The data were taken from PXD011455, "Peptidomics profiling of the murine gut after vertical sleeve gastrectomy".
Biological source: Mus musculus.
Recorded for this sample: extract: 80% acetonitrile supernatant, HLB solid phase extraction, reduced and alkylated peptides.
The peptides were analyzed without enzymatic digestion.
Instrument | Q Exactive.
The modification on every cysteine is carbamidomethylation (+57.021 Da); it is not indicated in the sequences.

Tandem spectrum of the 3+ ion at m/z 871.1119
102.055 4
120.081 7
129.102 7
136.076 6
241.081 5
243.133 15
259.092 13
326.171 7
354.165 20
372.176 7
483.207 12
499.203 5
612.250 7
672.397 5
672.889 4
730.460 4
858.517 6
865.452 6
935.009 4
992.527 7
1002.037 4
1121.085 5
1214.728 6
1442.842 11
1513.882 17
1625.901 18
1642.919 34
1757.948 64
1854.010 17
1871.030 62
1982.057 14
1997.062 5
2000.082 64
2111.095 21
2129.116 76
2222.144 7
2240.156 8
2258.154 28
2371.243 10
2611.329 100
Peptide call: [Gln->pyro-Glu]-QELEEELDEAVERSLQSILRKN
Match probability: 0.99
Mods: cyclisation to pyroglutamate on the N-terminus; Share of listed intensity explained: 90%; Measured neutral mass: 2610.314 Da
Annotation: 2611.329 (prec) | 2129.116 (y18) | 1757.948 (y15) | 2000.082 (y17) | 1871.030 (y16) | 1642.919 (y14) | 2258.154 (y19) | 2111.095 (y18-H2O) | 354.165 (b3) | 1625.901 (y14-NH3) | 1513.882 (y13) | 1854.010 (y16-NH3) | 243.133 (internal EL) | 1982.057 (y17-H2O) | 259.092 (internal EE) | 483.207 (b4) | 1442.842 (y12) | 2371.243 (y20) | 2240.156 (y19-H2O) | 612.250 (b5) | 372.176 (internal ELE) | 326.171 (a3) | 858.517 (y7) | 1214.728 (y10) | 241.081 (b2) | 102.055 (immonium E) | 730.460 (y6)